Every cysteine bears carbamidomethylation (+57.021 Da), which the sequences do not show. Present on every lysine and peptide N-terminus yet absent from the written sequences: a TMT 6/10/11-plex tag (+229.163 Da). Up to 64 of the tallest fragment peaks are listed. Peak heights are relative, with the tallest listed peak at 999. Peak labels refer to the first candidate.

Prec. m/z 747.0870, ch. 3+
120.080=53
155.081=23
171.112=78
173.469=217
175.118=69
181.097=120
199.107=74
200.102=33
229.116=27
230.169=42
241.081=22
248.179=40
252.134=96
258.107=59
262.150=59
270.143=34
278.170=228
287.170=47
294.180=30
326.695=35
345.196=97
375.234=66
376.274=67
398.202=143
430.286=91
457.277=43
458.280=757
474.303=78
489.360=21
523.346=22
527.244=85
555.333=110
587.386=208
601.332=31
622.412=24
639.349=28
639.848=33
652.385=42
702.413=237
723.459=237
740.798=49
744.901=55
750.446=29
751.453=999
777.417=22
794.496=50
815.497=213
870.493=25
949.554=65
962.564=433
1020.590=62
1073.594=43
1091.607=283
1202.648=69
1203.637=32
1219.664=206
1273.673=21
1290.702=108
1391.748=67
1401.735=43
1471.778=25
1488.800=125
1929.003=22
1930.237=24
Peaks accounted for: 751.453 is b5; 458.280 is b2; 962.564 is y8; 1091.607 is y9; 702.413 is y6; 723.459 is a5; 815.497 is y7; 587.386 is y5; 1219.664 is y10; 398.202 is PTAQ internal; 1488.800 is y13; 181.097 is PT-H2O internal; 555.333 is b3; 1290.702 is y11; 345.196 is b1; 252.134 is PTA-H2O internal; 430.286 is a2; 527.244 is PTAQE internal; 474.303 is y4; 171.112 is PT-CO internal; 199.107 is PT internal; 175.118 is y1; 1202.648 is y10-NH3; 1391.748 is y12; 375.234 is y3; 949.554 is b7; 1020.590 is b8; 262.150 is y2; 258.107 is QE internal; 744.901 is y13^2; 120.080 is imm(F); 1073.594 is y9-H2O; 457.277 is y4-NH3; 230.169 is cleaved tag; 652.385 is b4; 270.143 is PTA internal; 200.102 is AQ internal; 601.332 is y10-H2O^2; 294.180 is PPV internal; 229.116 is ID internal; 1471.778 is y13-NH3; 1273.673 is y11-NH3
Candidate: DIPPVPTAQEFIDIVLSR
Match probability: 0.99
Alternatives: none found
PTMs: only the fixed ones
Elemental formula: C100[13C]4H168N23[15N]O30
Error: -3.2 ppm
Share of listed intensity explained: 84%
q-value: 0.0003
Measured neutral mass: 2238.239 Da
Residues whose order the peaks leave open: none

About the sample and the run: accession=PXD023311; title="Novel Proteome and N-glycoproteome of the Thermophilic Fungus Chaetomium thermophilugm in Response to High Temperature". Derived from Thermochaetoides thermophila. The sample: strain: CGMCC 3.17990; material: mycelium; medium: CCM medium; time: 3 days growth; temperature: 30, 50 and 55 °C mixed in one TMT set; fraction: 13. Proteins were cut into peptides with trypsin. MS2 spectra: HCD, acquired on Q Exactive Plus.